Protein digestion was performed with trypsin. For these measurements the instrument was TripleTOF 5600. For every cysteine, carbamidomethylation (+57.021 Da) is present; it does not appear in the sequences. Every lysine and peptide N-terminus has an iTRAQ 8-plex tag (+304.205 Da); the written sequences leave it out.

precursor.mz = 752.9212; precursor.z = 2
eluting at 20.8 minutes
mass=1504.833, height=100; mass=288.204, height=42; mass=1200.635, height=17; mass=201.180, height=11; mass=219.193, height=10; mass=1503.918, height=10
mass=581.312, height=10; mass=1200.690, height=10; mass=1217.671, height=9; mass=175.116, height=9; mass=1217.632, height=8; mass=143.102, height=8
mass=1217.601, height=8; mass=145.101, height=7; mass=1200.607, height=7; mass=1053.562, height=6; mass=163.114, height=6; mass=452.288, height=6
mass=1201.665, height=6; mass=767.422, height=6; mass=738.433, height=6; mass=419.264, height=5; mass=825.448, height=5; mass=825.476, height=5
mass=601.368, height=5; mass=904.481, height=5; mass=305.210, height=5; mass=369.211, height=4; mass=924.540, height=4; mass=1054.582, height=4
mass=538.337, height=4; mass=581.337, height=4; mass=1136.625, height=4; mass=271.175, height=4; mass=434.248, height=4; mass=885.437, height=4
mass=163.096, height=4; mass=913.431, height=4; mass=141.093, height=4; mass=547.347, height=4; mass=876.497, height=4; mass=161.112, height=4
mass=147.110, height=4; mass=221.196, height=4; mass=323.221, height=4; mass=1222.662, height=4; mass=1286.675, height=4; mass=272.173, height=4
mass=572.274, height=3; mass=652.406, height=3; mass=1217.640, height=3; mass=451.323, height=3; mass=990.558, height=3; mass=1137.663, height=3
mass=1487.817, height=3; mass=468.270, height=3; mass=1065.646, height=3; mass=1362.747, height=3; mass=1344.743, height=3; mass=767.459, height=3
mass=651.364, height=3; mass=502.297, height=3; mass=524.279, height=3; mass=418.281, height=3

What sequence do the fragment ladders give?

At charge 2+, a precursor m/z of 752.9212 gives a neutral mass of 1503.828 Da.

Beginning at water plus a proton (19.018), read the y ions from the C-terminus:
y1 175.116: +156.098 = R
y2 288.204: +113.088 = L/I
y4 502.297: +214.093 = a mass that would fit D + V
y5 601.368: +99.071 = V
y6 738.433: +137.065 = H
y7 825.448: +87.015 = S
y9 1053.562: +228.114 = a mass that would fit D + L/I, or E + V
MH+ exceeds the last y ion by 451.27, corresponding to F with the terminal +304.21

b series, N-terminal end first, starting from the mass of a proton (1.007):
b1 452.288: +451.281 = F with the terminal +304.21
b2 581.312: +129.024 = E
b4 767.422: +186.110 = a mass that would fit S + V
b5 904.481: +137.059 = H
b? 1217.640: +313.159 = an open gap
The last b ion falls 269.18 short of MH+ minus water, which corresponds to a mass that would fit L/I + R

The complement of y 825.448 lies 99.08 from b 581.312: V

Putting the steps together: FEVSHV[gap 214.093]LR. This is not a full sequence. L stands for leucine or isoleucine, which have the same mass.

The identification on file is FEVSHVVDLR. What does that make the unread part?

214.093: VD, 214.095 by calculation
The whole peptide comes to 1503.835 Da, against 1503.828 measured.

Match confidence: 0.99
Annotation: 175.12 y1+; 271.18 y2-NH3+; 288.20 y2+; 305.21 intact tag; 452.29 b1+; 502.30 y4+; 581.31 b2+; 601.37 y5+; 652.41 a3+; 738.43 y6+; 767.42 b4+; 825.45 y7+; 904.48 b5+; 924.54 y8+; 1053.56 y9+; 1217.64 b8+; 1504.83 precursor+